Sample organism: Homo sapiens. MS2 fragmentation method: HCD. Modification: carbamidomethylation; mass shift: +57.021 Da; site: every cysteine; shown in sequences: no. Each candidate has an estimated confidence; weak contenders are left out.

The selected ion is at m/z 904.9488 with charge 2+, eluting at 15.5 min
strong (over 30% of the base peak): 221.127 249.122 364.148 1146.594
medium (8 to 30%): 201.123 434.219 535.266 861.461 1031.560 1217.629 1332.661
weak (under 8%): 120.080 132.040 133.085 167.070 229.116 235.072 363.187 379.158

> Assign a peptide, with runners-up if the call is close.
TFDIDAN(+0.98)GILNVTATDK, 99%

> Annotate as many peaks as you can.
364.148 -> b3 | 221.127 -> a2 | 1146.594 -> y11 | 249.122 -> b2 | 201.123 -> internal-VT | 1332.661 -> y13 | 535.266 -> y5 | 861.461 -> y8 | 434.219 -> y4 | 1217.629 -> y12 | 1031.560 -> y10 | 120.080 -> imm F | 363.187 -> y3 | 229.116 -> internal-DI

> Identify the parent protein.
Heat shock 70 kDa protein 1-like (HSPA1L, P34931), residues 479 to 495; it is shared, with other genes numbering 2.

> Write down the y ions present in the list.
y3, y4, y5, y8, y10, y11, y12 and y13.

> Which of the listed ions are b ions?
b2 and b3.